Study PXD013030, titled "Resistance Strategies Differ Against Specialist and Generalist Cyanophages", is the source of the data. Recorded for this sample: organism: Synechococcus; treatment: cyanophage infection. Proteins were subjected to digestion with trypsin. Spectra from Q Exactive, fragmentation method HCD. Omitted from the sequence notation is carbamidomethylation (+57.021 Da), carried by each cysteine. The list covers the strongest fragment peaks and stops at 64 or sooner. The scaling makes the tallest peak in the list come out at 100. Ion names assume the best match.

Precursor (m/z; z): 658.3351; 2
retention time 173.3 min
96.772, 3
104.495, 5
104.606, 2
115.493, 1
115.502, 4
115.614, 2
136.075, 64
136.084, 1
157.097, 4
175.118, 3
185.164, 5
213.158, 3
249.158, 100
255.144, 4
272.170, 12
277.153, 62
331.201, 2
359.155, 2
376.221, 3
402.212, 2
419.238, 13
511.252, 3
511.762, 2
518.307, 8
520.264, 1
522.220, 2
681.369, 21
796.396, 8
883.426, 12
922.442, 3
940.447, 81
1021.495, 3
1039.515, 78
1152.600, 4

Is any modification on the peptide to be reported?
No modification to report.

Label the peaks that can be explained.
y1 175.118, y2 272.170, y3 419.238, y4 518.307, y5 681.369, y6 796.396, y7 883.426, y8 940.447, y9 1039.515, y9++ 520.264, y10 1152.600, b2 277.153, b3 376.221, y2-NH3 255.144, y3-NH3 402.212, y8-H2O 922.442, y9-H2O++ 511.252, a2 249.158, int(VG) 157.097, int(LV-CO) 185.164, int(LV) 213.158, int(VGSD) 359.155, Imm-Y 136.075

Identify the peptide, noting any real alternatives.
YLVGSDYVFPR
ID confidence: 99%
Lower-ranked matches: none

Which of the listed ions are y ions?
y1, y2, y3, y4, y5, y6, y7, y8, y9 and y10.

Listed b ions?
b2 and b3.